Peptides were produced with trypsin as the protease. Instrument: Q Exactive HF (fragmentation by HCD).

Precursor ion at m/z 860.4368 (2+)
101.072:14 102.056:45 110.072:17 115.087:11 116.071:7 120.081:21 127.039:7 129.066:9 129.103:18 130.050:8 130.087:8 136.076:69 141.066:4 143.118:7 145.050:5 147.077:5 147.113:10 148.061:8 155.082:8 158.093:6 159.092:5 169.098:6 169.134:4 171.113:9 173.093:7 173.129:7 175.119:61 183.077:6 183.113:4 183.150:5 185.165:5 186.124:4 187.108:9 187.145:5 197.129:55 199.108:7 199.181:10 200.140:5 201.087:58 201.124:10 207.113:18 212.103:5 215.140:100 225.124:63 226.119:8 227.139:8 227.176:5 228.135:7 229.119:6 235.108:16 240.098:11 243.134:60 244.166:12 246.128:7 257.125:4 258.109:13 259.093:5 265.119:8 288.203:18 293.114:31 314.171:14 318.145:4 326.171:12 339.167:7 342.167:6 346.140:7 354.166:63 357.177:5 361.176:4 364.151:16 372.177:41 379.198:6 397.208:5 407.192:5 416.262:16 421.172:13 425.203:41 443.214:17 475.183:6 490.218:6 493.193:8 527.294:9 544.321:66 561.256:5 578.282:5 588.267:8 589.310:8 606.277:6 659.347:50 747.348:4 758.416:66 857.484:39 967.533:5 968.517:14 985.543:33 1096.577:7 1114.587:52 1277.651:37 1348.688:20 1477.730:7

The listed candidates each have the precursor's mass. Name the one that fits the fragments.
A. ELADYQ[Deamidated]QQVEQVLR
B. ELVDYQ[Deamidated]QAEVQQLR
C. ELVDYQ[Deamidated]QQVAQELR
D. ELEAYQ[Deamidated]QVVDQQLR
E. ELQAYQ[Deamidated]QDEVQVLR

Answer: D
b and y ions that find a matching peak: 5 for A, 6 for B, 4 for C, 16 for D and 4 for E.

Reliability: 99%
Identified fragments: 101.072: immonium Q, 102.056: a1, 136.076: immonium Y, 158.093: y1-NH3, 173.093: internal EA-CO, 175.119: y1, 183.077: internal EA-H2O, 200.140: internal QV-CO, 201.087: internal EA, 207.113: internal AY-CO, 215.140: a2, 225.124: b2-H2O, 228.135: internal QV, 235.108: internal AY, 243.134: b2, 257.125: internal QQ, 258.109: internal Q[Deamidated]Q, 265.119: internal YQ[Deamidated]-CO, 288.203: y2, 293.114: internal YQ[Deamidated], 314.171: internal LEA, 346.140: internal EAY-H2O, 354.166: b3-H2O, 357.177: internal Q[Deamidated]QV, 364.151: internal EAY, 372.177: b3, 416.262: y3, 421.172: internal YQ[Deamidated]Q, 425.203: b4-H2O, 443.214: b4, 493.193: internal EAYQ[Deamidated], 527.294: y4-NH3, 544.321: y4, 578.282: a5, 588.267: b5-H2O, 606.277: b5, 659.347: y5, 758.416: y6, 857.484: y7, 967.533: y8-H2O, 968.517: y8-NH3, 985.543: y8, 1096.577: y9-H2O, 1114.587: y9, 1277.651: y10, 1348.688: y11, 1477.730: y12